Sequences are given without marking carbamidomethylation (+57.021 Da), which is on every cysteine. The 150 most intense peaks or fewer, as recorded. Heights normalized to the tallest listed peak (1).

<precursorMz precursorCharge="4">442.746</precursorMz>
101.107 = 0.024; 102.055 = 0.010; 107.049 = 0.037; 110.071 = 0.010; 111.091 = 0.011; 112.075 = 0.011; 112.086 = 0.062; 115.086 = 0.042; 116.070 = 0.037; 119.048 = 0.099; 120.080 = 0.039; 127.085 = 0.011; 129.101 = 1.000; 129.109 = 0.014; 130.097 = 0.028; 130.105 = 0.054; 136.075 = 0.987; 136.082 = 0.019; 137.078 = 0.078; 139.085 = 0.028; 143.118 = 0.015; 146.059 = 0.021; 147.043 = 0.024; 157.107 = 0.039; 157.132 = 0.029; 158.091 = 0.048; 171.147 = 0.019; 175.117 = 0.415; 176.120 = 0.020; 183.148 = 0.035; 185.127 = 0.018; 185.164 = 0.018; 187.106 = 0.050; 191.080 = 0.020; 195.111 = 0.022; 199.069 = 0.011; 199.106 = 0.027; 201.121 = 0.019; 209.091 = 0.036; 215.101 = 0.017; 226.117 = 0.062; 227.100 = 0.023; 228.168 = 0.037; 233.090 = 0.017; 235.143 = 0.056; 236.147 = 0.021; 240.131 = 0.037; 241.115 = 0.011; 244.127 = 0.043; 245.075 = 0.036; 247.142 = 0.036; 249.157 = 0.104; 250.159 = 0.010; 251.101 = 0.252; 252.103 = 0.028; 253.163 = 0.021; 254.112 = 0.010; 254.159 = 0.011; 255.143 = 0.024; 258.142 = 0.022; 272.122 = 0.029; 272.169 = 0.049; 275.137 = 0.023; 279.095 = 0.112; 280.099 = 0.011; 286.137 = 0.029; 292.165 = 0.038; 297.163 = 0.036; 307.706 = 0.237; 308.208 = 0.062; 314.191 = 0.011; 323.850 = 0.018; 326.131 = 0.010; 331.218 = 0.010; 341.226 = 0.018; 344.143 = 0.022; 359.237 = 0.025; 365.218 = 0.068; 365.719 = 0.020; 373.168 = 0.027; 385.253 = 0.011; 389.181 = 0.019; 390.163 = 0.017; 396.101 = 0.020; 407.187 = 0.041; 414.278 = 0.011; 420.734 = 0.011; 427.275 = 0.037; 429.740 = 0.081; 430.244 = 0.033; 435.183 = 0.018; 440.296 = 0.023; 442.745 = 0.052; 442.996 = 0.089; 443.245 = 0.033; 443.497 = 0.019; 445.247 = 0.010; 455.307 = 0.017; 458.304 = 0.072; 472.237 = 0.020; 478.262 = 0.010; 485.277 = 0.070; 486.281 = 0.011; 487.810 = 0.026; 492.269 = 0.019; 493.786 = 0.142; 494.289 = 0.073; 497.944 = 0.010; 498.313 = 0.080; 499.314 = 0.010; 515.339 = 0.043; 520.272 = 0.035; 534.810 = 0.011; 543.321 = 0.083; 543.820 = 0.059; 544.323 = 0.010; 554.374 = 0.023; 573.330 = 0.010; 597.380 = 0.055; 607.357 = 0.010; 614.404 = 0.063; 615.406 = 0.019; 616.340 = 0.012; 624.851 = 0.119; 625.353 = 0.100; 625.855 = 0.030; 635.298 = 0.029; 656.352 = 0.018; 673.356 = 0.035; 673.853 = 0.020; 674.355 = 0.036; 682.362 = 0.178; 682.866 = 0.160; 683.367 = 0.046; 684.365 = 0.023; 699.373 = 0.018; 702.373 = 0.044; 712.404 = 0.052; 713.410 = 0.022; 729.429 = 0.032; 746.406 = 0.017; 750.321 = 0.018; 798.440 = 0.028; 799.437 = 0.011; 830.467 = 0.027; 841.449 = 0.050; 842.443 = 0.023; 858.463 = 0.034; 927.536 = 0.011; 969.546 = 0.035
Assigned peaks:
m/z 136.075: imm Y
m/z 175.117: y1+
m/z 251.101: internal DY-CO
m/z 307.706: y5++
m/z 682.362: y11++
m/z 682.866: y11++ iso1
m/z 493.786: y8++
m/z 624.851: y10++
m/z 279.095: internal DY
m/z 249.157: a2+
m/z 625.353: y10++ iso1
m/z 442.996: prec++++ iso1
m/z 543.321: y9++
m/z 429.740: y7++
m/z 498.313: y4-NH3+
m/z 137.078: imm Y iso1
m/z 494.289: y8++ iso1
m/z 485.277: y8-NH3++
m/z 365.218: y6++
m/z 614.404: y5+
m/z 112.086: imm R-NH3
m/z 308.208: y5++ iso1
m/z 543.820: y9++ iso1
m/z 597.380: y5-NH3+
m/z 442.745: prec++++
m/z 712.404: y6-NH3+
m/z 841.449: y7-NH3+
m/z 187.106: internal DV-CO
m/z 158.091: y1-NH3+
m/z 683.367: y11++ iso2
m/z 244.127: internal KD
m/z 515.339: y4+
m/z 407.187: internal YKD
m/z 157.107: y1-H2O+
m/z 292.165: internal YK
m/z 228.168: internal VK
m/z 427.275: y3-NH3+
m/z 240.131: internal KE-H2O
m/z 245.075: internal ED
m/z 673.356: y11-H2O++
m/z 969.546: y8-NH3+
m/z 520.272: b4+
m/z 858.463: y7+
m/z 443.245: prec++++ iso2
m/z 430.244: y7++ iso1
m/z 729.429: y6+
m/z 625.855: y10++ iso2
m/z 286.137: internal DVA
m/z 157.132: internal AI-CO
m/z 252.103: internal DY-CO iso1
m/z 373.168: internal KED
m/z 101.107: imm K
m/z 440.296: internal VAIR
m/z 713.410: y6-NH3+ iso1
m/z 258.142: internal KE
m/z 344.143: internal EDV
m/z 673.853: y11-H2O++ iso1
m/z 365.719: y6++ iso1
m/z 472.237: internal VKED
m/z 176.120: y1+ iso1
m/z 615.406: y5+ iso1
m/z 443.497: prec++++ iso3
m/z 185.127: internal AI
m/z 341.226: internal AIR
m/z 215.101: internal DV
m/z 746.406: y12++
m/z 616.340: y10-NH3++
m/z 314.191: y2-NH3+
m/z 534.810: y9-NH3++
m/z 420.734: y7-H2O++
m/z 280.099: internal DY iso1
m/z 497.944: y12+++
m/z 102.055: imm E
m/z 499.314: y4-NH3+ iso1
m/z 331.218: y2+
m/z 544.323: y9++ iso2
m/z 250.159: a2+ iso1
m/z 326.131: internal EDV-H2O
Best candidate: LYKDYVKEDVAIRR [99%]
Modified residues: none; Share of listed intensity explained: 65%; From protein: Small ribosomal subunit protein uS3 (rpsC, Q9L0D4); Species: Streptomyces coelicolor; Stretches of unproven order: L1-Y2, A11-I12

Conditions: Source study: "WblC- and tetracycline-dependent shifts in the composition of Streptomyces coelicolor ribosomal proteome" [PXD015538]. Source organism: Streptomyces coelicolor A3(2). For digestion, trypsin was used. Peptides were fragmented with HCD and the spectra were recorded on Q Exactive.